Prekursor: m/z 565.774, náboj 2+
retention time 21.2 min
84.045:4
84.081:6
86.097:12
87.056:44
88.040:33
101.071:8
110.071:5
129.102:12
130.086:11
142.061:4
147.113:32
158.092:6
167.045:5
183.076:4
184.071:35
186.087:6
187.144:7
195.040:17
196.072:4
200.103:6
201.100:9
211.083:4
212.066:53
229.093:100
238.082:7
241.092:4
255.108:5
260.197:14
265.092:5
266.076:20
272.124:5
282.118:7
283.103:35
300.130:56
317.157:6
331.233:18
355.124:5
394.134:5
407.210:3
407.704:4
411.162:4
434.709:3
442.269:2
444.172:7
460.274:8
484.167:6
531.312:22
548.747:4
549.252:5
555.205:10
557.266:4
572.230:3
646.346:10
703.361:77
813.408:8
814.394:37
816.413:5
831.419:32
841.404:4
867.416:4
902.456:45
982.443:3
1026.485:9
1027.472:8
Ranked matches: {"NNAQGDAEALK": 0.99}
Chemical formula: C45H75N15O19
Calculated monoisotopic mass: 1129.5364 Da
Bonds covered: 8 of 10
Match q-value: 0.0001
Source protein: Alpha-7.1 giardin (GL50803_00103373, E2RTP6)
Position in protein: 243-253
Protein's organism: Giardia intestinalis
Measured neutral mass: 1129.533 Da
Peak annotations:
mz,ion
84.045,immonium E-H2O
84.081,immonium K-NH3
86.097,immonium L/I
87.056,a1
88.040,immonium D
101.071,immonium Q
129.102,y1-H2O
130.086,y1-NH3
147.113,y1
158.092,internal NA-CO
186.087,internal NA
200.103,internal AQ
201.100,a2
211.083,b2-H2O
212.066,b2-NH3
229.093,b2
260.197,y2
272.124,internal AEA
282.118,b3-H2O
283.103,b3-NH3
300.130,b3
331.233,y3
407.210,y8-H2O 2+
407.704,y8-NH3 2+
411.162,b4-NH3
442.269,y4-H2O
460.274,y4
531.312,y5
557.266,prec-NH3 2+
703.361,y7
813.408,y8-H2O
814.394,y8-NH3
831.419,y8
902.456,y9

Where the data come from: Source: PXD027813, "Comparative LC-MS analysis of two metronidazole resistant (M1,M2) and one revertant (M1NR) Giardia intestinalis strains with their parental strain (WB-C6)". The sample derives from Giardia lamblia ATCC 50803. Trophozoites grown to 80% confluence in TYI-S-33, PBS-washed pellets lysed in octyl glucopyranoside/6 M urea, reduced, alkylated, on-filter trypsin digest; label-free 150 min C18 reversed-phase gradient on Q Exactive Plus Orbitrap. Experimental condition: material: trophozoite cells; medium: TYI-S-33; strain: WB-C6; genotype: parental, metronidazole sensitive. The protein sample was treated with trypsin for digestion. Fragment spectra were generated by HCD and measured on Q Exactive Plus.